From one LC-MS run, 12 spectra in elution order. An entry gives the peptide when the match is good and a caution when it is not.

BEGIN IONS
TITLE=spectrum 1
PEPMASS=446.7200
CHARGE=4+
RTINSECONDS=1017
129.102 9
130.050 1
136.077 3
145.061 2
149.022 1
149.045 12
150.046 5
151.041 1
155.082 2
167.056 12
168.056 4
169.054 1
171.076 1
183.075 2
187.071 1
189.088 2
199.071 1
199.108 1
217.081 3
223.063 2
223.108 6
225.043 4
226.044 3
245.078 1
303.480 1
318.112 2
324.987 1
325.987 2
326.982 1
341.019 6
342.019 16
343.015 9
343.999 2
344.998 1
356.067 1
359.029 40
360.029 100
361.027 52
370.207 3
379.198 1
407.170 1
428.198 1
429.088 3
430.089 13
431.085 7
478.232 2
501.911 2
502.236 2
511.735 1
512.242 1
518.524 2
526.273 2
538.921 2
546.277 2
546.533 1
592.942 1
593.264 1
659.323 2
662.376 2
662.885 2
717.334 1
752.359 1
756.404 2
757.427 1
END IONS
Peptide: unassigned

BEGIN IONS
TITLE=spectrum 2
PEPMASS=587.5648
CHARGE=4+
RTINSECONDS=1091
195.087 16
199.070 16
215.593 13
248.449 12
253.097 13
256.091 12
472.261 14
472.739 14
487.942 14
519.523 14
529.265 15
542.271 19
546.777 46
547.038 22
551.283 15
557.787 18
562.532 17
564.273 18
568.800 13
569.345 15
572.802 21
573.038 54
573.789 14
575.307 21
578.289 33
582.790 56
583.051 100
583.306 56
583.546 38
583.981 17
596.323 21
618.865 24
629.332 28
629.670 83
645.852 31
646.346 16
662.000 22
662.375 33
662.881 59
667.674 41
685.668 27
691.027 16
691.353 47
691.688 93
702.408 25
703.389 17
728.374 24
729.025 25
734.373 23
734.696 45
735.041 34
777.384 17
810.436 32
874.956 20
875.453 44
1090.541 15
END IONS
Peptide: REYHTEKLVTSKGDKELRTG (strong, 90%)
Protein's organism: Homo sapiens
Peak labels: b7^2 (472.74); b8^2 (529.27); y5 (575.31); precursor-H2O^4 (583.05); precursor-NH3^4 (583.31); y11^2 (596.32); b10^2 (629.33); y12^2 (645.85); y12^2 13C (646.35); y13^2 (702.41); y6 (703.39); b12-NH3^2 (728.37); y8 (875.45)

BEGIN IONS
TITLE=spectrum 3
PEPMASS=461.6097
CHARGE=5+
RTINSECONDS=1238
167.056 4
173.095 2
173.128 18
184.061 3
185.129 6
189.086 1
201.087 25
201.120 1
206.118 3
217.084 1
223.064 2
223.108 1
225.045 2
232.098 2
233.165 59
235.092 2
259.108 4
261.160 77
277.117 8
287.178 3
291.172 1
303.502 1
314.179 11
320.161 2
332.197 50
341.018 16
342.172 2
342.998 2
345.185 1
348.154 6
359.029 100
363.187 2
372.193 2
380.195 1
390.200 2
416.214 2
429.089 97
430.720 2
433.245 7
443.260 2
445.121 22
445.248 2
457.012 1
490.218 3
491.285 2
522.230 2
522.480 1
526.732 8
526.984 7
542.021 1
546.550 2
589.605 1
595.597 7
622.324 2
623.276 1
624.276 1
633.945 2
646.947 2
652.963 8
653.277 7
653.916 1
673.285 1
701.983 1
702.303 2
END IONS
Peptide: SIFGDHRDEEEETHMKKSE (strong, 90%)
Protein's organism: Homo sapiens
Peak labels: y3-H2O^2 (173.10); a2 (173.13); b2 (201.12); y2-H2O (217.08); y2 (235.09); y3-H2O (345.19); y3 (363.19); y6^2 (380.20); y7^2 (430.72); y4 (491.29); y14^3 (595.60); y5 (622.32); y10^2 (624.28); y15^3 (633.95); y16^3 (652.96); y17^3 (701.98)

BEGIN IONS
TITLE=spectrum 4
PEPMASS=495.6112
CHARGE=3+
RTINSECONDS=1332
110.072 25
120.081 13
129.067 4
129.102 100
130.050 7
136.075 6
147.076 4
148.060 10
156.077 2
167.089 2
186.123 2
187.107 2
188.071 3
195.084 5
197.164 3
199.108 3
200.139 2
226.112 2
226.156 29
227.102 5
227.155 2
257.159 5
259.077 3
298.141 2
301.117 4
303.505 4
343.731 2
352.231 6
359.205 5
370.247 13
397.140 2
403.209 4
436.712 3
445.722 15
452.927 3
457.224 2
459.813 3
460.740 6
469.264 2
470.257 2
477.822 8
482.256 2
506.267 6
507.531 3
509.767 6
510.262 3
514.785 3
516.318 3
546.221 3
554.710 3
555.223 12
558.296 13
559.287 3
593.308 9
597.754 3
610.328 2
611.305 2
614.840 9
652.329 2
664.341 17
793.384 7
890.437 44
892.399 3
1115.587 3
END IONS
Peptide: GAKIPKPEASFSPR (very strong, 99%)
Protein's organism: Homo sapiens
Peak labels: b3-H2O^2 (120.08); b2 (129.07); b3 (257.16); internal PEA (298.14); b4-H2O (352.23); y3 (359.21); b4 (370.25); y8-H2O^2 (436.71); y8^2 (445.72); y12^3 (452.93); y4 (506.27); y9^2 (509.77); y9^2 13C (510.26); y10^2 (558.30); y5 (593.31); internal PKPEAS (610.33); y11^2 (614.84); y6 (664.34); y7 (793.38); y8 (890.44); y10 (1115.59)

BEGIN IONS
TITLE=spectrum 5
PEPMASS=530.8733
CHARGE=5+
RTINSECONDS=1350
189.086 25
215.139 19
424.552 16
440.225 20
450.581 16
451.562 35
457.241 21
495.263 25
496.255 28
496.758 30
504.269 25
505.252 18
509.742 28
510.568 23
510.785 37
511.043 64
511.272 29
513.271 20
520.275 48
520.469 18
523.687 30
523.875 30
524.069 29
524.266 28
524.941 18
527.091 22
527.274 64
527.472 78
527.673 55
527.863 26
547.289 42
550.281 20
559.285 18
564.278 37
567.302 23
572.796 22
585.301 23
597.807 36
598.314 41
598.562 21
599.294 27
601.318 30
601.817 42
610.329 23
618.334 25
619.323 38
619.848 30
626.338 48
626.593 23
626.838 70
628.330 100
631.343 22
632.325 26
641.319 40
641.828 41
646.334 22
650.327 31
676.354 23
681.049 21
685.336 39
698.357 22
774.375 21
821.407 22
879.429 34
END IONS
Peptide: SESVRRPWEKNSTTLPRMKSSSS (strong, 90%)
Protein's organism: Homo sapiens
Peak labels: a2 (189.09); y8^2 (440.23); b11^3 (457.24); y9^2 (496.76); precursor-H2O^5 (527.27); precursor-NH3^5 (527.47); precursor-NH3^5 13C (527.67); y10^2 (547.29); b5 (559.29); b9^2 (564.28); y11^2 (597.81); y11^2 13C (598.31); b10-H2O^2 (619.32); b10^2 (628.33); y12-H2O^2 (632.33); y12^2 (641.32); y12^2 13C (641.83); b11-H2O^2 (676.35); b11^2 (685.34); y13^2 (698.36); b14-NH3^2 (821.41); y8 (879.43)

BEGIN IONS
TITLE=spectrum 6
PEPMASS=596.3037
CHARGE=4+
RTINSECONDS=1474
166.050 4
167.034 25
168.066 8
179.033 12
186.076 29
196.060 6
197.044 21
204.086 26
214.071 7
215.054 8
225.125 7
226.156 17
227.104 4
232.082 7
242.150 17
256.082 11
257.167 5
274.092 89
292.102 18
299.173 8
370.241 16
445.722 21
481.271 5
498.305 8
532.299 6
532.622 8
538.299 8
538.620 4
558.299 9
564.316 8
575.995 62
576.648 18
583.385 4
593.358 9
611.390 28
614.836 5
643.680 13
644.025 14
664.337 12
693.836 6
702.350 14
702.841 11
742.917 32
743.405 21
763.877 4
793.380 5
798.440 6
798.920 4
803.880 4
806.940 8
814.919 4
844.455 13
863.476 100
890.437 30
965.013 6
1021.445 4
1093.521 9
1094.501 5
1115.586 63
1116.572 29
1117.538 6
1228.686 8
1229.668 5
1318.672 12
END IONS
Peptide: AISSSSIPQFPITSDSTISTLET (weak, 60%); or something unlisted (weak, 40%)
Peak labels: b8 (743.41); b11 (1115.59); b11 13C (1116.57); b12 (1228.69)

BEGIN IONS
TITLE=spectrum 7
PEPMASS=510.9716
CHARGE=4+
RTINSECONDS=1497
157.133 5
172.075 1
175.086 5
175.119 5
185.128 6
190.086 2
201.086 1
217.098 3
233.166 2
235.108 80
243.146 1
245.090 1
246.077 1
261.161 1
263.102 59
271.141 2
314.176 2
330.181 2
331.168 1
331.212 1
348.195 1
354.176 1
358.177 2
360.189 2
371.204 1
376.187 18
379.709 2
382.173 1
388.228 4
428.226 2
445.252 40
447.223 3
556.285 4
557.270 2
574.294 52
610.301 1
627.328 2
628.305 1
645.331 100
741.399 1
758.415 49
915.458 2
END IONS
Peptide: unidentified

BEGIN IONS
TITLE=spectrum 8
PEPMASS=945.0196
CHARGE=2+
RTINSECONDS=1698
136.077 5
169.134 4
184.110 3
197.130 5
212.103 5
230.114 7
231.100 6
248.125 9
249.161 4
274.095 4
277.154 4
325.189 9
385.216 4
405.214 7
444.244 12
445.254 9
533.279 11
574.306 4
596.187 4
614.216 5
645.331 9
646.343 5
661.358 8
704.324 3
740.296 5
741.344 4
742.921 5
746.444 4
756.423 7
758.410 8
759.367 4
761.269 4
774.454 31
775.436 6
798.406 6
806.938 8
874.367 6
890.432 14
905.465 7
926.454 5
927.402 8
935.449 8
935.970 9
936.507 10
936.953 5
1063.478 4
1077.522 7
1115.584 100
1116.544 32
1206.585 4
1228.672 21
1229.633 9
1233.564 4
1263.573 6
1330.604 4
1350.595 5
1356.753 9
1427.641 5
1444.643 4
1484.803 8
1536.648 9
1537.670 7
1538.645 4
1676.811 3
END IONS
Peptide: YLQGAKIPKPEASFSPR (strong, 90%)
Protein's organism: Homo sapiens
Peak labels: immonium Y (136.08); a2 (249.16); b2 (277.15); internal QGAK (385.22); b3 (405.21); b5 (533.28); y6-H2O (646.34); b6 (661.36); y14^2 (742.92); a7 (746.44); b7-H2O (756.42); b7 (774.45); y15-NH3^2 (798.41); y15^2 (806.94); y8 (890.43); precursor-NH3^2 (936.51); y10 (1115.58); y11 (1228.67); y12 (1356.75); y14 (1484.80)

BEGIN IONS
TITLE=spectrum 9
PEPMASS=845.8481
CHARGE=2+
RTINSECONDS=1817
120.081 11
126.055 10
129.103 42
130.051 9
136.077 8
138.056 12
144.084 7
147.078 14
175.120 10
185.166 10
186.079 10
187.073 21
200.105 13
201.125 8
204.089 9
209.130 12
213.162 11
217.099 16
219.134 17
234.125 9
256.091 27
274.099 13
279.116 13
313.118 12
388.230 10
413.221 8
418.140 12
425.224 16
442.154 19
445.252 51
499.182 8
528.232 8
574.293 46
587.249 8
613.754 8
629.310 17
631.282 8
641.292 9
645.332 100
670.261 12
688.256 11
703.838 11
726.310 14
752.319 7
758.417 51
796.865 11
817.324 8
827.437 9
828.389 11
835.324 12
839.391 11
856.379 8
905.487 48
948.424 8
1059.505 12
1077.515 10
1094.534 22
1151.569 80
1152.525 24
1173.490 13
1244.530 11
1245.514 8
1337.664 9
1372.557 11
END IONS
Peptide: no confident match

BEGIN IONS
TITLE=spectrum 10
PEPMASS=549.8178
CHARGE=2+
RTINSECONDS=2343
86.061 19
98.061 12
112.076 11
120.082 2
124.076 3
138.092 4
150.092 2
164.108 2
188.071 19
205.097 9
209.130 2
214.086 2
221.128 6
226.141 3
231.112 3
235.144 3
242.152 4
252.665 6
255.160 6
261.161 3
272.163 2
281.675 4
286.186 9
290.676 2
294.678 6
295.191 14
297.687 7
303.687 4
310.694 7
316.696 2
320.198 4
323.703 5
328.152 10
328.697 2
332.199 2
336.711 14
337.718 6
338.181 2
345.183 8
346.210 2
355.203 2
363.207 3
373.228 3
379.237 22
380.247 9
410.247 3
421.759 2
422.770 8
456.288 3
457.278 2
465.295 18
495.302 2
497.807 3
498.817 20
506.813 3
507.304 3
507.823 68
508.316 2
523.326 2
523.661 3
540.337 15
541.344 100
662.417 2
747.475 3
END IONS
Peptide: no reliable match

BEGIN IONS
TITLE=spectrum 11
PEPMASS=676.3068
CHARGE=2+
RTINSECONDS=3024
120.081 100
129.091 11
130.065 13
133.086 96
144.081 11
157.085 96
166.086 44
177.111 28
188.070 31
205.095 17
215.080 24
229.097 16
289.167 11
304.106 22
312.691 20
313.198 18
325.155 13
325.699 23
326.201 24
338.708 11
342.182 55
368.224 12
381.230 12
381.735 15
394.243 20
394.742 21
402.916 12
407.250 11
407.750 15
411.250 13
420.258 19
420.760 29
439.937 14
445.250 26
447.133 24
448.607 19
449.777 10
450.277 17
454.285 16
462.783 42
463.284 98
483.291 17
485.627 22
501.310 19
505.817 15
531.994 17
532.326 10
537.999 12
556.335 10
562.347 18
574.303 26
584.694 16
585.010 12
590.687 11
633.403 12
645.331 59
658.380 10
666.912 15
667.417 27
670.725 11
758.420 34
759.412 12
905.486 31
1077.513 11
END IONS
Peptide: EDSDM[Oxidation]LAAGGKIE (moderate, 75%); or something unlisted (very weak, 25%)
Peak labels: a3 (304.11); b4 (447.13); y6 (574.30); y7 (645.33); y8 (758.42); y8 13C (759.41); y9 (905.49)

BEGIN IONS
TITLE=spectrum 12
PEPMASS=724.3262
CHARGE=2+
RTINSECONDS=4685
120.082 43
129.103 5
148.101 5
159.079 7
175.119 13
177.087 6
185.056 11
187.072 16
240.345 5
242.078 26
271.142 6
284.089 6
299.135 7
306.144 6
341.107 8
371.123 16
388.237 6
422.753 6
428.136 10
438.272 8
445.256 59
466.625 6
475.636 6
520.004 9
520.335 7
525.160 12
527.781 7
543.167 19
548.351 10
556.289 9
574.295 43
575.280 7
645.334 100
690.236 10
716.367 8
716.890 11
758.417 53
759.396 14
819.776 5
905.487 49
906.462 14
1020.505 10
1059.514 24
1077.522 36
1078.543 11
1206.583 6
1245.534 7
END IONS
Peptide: KLVSSENFDDYM (weak, 45%); or something unlisted (weak, 55%)
Peak labels: immonium F (120.08); y3 (428.14); y4-H2O (525.16); y4 (543.17); y5 (690.24); b7 (758.42); b8 (905.49); b9 (1020.51)

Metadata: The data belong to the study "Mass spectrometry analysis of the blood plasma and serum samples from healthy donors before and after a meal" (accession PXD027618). Origin (species): Homo sapiens. Sample details: material: blood serum; clinical group: healthy; extract: endogenous peptides (below 10 kDa ultrafiltrate, C18 desalted). No digest: the peptides were measured without adding a protease. Instrument of acquisition: Q Exactive HF.